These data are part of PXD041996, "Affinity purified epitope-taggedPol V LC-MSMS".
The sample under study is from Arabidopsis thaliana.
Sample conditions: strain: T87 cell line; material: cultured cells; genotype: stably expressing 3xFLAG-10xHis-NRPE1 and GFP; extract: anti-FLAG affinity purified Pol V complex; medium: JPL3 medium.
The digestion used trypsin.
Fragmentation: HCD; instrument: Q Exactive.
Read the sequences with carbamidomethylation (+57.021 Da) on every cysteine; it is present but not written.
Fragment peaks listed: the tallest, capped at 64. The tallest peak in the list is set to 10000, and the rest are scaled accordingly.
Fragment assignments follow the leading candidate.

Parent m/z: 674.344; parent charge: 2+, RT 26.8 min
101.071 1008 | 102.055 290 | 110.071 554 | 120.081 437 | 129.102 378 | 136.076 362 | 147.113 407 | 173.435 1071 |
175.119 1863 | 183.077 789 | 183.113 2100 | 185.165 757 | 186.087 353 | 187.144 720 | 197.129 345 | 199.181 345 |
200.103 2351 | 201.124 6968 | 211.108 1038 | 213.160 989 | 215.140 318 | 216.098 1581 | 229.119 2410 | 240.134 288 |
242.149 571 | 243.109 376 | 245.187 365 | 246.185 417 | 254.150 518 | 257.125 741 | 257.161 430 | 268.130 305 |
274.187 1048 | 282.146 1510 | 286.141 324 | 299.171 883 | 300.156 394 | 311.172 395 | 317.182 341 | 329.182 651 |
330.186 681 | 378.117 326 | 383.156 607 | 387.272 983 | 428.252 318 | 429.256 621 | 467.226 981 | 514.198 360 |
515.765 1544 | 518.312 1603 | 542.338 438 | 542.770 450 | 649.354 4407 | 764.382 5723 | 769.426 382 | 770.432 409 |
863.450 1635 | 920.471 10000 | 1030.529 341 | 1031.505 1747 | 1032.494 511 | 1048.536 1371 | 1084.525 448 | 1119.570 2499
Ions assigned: [(175.119, "y1 +R"), (274.187, "y2 +V"), (387.272, "y3 +I"), (518.312, "y4 +M"), (649.354, "y5 +M"), (764.382, "y6 +D"), (863.450, "y7 +V"), (920.471, "y8 +G"), (1048.536, "y9 +Q"), (1119.570, "y10 +A"), (229.119, "b2 +EV"), (300.156, "b3 +A"), (257.161, "y2-NH3"), (1030.529, "y9-H2O"), (1031.505, "y9-NH3"), (515.765, "y9-H2O++"), (211.108, "b2-H2O"), (282.146, "b3-H2O"), (467.226, "b5-H2O"), (102.055, "a1"), (201.124, "a2"), (185.165, "int(IV-CO)"), (186.087, "int(QG)"), (200.103, "int(AQ)"), (213.160, "int(IV)"), (257.125, "int(AQG)"), (299.171, "int(VAQ)"), (378.117, "int(DMM)"), (101.071, "immonium Q")]
First choice: EVAQGVDMMIVR, probability 0.99
Intensity explained: 75% | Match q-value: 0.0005